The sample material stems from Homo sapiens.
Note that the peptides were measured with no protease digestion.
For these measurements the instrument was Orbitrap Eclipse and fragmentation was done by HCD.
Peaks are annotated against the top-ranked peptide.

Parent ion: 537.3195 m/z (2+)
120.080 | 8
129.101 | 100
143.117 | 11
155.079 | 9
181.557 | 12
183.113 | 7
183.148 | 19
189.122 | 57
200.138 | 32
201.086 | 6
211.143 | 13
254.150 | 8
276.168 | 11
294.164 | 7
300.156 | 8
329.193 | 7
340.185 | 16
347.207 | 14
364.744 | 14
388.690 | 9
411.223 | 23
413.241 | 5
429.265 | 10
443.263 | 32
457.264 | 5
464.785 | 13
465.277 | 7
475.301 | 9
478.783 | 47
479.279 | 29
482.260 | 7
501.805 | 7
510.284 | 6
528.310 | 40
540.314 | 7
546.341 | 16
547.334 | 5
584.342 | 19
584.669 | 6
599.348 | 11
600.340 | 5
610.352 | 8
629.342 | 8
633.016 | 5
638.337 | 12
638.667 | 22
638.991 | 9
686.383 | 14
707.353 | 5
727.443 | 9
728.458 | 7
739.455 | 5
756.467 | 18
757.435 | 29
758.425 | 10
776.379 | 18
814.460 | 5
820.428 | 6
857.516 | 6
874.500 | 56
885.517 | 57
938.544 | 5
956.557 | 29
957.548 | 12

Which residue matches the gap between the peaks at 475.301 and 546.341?
With a residue mass of 71.037, alanine (A) matches the gap of 71.040.

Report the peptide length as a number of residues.
Residues: 10.

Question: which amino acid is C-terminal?
Valine (V).

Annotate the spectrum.
y2 = 189.122, y5 = 528.310, y6 = 599.348, y7 = 727.443, y8 = 874.500, y9^2+ = 501.805, b2 = 200.138, b3 = 347.207, b4 = 475.301, b5 = 546.341, b7 = 756.467, b8 = 885.517, b8^2+ = 443.263, b9 = 956.557, b9^2+ = 478.783, y3-H2O = 300.156, y4-H2O = 413.241, y5-H2O = 510.284, b2-NH3 = 183.113, b3-H2O = 329.193, b7-NH3 = 739.455, b9-H2O = 938.544, PL-CO internal = 183.148, EA internal = 201.086, PL internal = 211.143, KF internal = 276.168, PLE internal = 340.185, APLE internal = 411.223, imm(F) = 120.080

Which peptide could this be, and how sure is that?
AKFKAPLEAV, 0.99

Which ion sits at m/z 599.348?
m/z 599.348 is due to y6, that is, the last 6 residues (APLEAV), charge 1+.